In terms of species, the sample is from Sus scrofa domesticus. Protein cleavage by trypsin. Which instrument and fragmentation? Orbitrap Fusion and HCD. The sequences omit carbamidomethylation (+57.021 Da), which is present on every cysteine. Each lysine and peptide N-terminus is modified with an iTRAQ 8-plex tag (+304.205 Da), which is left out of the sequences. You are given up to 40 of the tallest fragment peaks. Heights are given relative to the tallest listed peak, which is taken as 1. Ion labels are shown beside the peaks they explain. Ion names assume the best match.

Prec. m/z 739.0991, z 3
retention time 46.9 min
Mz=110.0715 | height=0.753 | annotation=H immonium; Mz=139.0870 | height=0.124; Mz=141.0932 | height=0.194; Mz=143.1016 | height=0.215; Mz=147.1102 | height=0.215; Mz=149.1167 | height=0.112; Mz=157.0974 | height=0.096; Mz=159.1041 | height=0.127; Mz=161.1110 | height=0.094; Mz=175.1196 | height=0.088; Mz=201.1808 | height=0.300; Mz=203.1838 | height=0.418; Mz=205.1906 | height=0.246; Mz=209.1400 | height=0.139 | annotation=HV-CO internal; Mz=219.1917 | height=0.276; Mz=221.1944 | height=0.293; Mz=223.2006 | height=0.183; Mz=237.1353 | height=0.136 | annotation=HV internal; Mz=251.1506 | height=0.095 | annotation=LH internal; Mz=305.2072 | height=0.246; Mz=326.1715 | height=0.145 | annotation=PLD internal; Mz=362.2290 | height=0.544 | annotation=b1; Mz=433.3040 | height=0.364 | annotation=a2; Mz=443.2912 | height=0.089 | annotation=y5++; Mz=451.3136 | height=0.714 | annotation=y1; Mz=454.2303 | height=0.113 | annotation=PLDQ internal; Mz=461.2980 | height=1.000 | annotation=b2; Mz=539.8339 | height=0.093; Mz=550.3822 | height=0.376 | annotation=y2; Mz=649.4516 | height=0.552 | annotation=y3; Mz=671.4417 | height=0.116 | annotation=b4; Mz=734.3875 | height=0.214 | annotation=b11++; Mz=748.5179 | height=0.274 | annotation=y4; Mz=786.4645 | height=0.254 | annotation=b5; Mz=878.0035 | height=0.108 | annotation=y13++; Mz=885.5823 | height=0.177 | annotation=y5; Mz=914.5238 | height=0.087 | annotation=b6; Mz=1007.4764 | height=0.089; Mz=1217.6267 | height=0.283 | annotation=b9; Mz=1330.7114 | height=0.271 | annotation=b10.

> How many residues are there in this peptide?
Length: 15 residues.

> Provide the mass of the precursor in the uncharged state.
2214.275 Da, found by subtracting 1.00728 from the m/z and multiplying the difference by 3.

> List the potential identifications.
GVPLDQSSELHVVVK (confidence 99%)

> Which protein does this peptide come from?
Dysferlin (A0A8D0WS70), residues 57 to 71 (not unique: other genes encoding it, 66).